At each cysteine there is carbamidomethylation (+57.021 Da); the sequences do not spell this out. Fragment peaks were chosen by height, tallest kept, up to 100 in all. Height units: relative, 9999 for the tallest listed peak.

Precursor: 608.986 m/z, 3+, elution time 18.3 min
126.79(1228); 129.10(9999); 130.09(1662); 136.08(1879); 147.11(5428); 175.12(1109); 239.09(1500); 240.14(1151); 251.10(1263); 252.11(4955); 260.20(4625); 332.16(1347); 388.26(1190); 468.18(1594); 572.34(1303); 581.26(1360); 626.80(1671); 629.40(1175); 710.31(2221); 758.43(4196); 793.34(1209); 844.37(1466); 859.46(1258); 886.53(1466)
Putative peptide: HNSELETQKEQIQLK, confident
Molecular formula: C77H129N23O28 | Explained intensity: 73% | Bonds covered: 10 of 14 | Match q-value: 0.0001 | Organism: Homo sapiens | Measured neutral mass: 1823.936 Da
Marked peaks: y1-H2O (129.10), y1-NH3 (130.09), y1 (147.11), b2 (252.11), y2 (260.20), y3 (388.26), b4 (468.18), b5 (581.26), y5 (629.40), b6 (710.31), y6 (758.43), b7-H2O (793.34), y7 (886.53)

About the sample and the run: Sample from Homo sapiens. The study seeks the protein interaction partners of the dynein axonemal assembly factor SPAG1 in human airway epithelia, to understand its role in assembling ciliary dynein arms and in primary ciliary dyskinesia. SPAG1 was immunoprecipitated and the co-purified proteins were identified by LC-MS/MS in three separate acquisition batches. Proteolysis was carried out with trypsin. Acquired on Q Exactive HF with HCD.